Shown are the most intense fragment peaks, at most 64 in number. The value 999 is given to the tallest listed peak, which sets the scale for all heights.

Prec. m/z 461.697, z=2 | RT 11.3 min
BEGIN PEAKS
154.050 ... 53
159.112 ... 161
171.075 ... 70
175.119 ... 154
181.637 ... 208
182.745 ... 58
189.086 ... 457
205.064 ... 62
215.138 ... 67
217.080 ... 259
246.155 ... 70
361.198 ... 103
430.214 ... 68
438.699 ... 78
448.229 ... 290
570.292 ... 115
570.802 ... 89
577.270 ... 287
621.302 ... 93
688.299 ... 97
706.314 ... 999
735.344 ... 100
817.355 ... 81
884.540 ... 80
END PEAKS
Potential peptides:
1. SEEESWR	99%
Modifications: none; Chemical formula: C38H55N11O16; Monoisotopic mass: 921.3828 Da; Bonds covered: 5 of 6; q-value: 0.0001; Order not shown by the fragments: S1-E2
Labelled peaks:
| m/z | ion |
|---|---|
| 175.119 | y1 |
| 189.086 | a2 |
| 217.080 | b2 |
| 361.198 | y2 |
| 430.214 | y3-H2O |
| 448.229 | y3 |
| 577.270 | y4 |
| 688.299 | y5-H2O |
| 706.314 | y5 |

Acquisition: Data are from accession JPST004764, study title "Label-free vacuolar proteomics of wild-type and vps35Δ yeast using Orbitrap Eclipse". organism=Saccharomyces cerevisiae. Recorded for this sample: strain: BY4741; material: isolated vacuoles; genotype: vps35 deletion; time: stationary phase. Peptides were produced with trypsin as the protease. Which instrument and fragmentation? Orbitrap Eclipse and HCD.